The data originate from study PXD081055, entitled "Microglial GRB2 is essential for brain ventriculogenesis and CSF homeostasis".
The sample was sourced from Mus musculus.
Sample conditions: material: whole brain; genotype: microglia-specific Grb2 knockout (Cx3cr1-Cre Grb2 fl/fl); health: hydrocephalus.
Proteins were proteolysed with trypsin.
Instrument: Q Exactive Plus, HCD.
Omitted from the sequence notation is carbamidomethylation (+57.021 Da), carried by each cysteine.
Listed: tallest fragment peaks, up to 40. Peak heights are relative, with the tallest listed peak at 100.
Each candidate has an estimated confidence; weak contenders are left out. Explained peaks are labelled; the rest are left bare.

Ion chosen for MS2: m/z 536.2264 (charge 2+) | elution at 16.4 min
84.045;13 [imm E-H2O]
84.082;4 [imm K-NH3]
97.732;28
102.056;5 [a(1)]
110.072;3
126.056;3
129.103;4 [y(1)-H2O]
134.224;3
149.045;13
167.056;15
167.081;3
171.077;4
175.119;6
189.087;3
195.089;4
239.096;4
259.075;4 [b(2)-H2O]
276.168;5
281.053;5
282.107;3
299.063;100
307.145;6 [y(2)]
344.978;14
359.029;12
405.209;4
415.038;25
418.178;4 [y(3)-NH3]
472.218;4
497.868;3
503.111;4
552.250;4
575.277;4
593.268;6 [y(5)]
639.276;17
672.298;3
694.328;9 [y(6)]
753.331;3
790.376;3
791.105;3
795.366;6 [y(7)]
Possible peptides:
  EM(ox)TTSAQCK: probable, 90%
Molecular formula: C40H70N12O18S2
Calculated mass: 1070.4372 Da
Precursor error: +0.9 ppm
Bonds covered: 4 of 8
Protein's organism: Mus musculus
Observed mass: 1070.438 Da